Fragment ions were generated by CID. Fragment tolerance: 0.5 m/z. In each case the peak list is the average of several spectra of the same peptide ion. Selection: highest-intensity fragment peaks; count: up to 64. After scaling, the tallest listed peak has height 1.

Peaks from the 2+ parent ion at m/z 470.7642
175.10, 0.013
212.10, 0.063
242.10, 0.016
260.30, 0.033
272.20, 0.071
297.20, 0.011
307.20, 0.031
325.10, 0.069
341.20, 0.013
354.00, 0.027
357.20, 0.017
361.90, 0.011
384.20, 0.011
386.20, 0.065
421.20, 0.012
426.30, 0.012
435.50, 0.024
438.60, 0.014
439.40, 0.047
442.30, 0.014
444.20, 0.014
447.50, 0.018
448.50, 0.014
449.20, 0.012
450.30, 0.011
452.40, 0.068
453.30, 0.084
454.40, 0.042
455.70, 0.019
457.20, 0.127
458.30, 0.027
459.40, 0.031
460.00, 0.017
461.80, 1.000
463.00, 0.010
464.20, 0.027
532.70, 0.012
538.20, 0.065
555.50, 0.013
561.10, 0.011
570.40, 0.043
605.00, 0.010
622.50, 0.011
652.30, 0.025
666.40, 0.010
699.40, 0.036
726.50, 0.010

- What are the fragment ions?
    272.20 y2
  386.20 y3
  457.20 y4
  570.40 y5
  699.40 y6
  652.30 b6-NH3
  461.80 precursor-H2O 2+
  458.30 y4 13C

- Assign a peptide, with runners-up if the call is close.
    QLEIANPR (prob. 99%)

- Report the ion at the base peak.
  The ion precursor-H2O 2+ accounts for m/z 461.80: the whole peptide after loss of water.

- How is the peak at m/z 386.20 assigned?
  m/z 386.20 corresponds to y3, i.e. the last 3 residues (NPR), charge 1+.